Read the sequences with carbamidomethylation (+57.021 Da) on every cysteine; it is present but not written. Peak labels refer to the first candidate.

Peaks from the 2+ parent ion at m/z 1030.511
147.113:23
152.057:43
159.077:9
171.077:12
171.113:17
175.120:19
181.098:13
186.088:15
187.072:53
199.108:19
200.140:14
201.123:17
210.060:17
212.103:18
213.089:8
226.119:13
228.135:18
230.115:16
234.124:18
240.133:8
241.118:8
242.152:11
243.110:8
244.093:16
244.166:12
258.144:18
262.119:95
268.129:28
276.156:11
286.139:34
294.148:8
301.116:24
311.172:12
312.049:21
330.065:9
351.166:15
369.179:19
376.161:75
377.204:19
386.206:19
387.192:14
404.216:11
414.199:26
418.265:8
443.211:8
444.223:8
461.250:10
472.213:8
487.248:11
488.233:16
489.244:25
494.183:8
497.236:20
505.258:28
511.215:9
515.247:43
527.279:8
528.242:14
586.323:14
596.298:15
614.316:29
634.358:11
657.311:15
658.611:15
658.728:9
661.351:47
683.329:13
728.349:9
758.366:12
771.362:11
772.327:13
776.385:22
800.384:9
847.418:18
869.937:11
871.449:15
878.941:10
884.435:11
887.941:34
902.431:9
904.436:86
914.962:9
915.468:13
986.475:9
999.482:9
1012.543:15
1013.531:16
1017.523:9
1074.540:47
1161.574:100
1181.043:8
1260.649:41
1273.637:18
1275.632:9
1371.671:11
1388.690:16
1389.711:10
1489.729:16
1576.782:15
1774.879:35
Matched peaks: 147.113 -> y1; 276.156 -> y2; 377.204 -> y3; 505.258 -> y4; 661.351 -> y6; 776.385 -> y7; 847.418 -> y8; 904.436 -> y9; 1017.523 -> y10; 1074.540 -> y11; 1161.574 -> y12; 1260.649 -> y13; 1388.690 -> y14; 1489.729 -> y15; 1576.782 -> y16; 1774.879 -> y18; 887.941 -> y18++; 187.072 -> b2; 286.139 -> b3; 800.384 -> b8; 986.475 -> b10; 487.248 -> y4-H2O; 488.233 -> y4-NH3; 586.323 -> y5-H2O; 758.366 -> y7-H2O; 1371.671 -> y14-NH3; 878.941 -> y18-H2O++; 268.129 -> b3-H2O; 159.077 -> a2; 258.144 -> a3; 171.113 -> internal AV; 181.098 -> internal PT-H2O; 199.108 -> internal PT; 200.140 -> internal QV-CO; 212.103 -> internal TQ-H2O; 228.135 -> internal QV; 230.115 -> internal TQ; 242.152 -> internal IGA; 244.093 -> internal GAD; 301.116 -> internal GADG; 386.206 -> internal GVQT; 515.247 -> internal PTSTQ; 614.316 -> internal PTSTQV
Shortlist:
* DAVPTSTQVSGIGADGVQTEK (confidence 99%)
Mods: none; Chemical formula: C85H142N24O35; Explained intensity: 54%; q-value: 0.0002; Source protein: CDC50 family protein chat-1 (chat-1, H2L0H3); Position in protein: 5-25; Species: Caenorhabditis elegans; Residues whose order the peaks leave open: D1-A2, P4-T5, G16-V17

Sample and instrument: The study's record names Caenorhabditis elegans and Homo sapiens. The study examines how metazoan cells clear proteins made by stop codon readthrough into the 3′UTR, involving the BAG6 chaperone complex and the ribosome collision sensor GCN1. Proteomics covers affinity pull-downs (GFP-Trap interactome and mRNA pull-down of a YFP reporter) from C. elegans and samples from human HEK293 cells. Cleaved with trypsin. How were the spectra acquired? On Q Exactive HF, using HCD.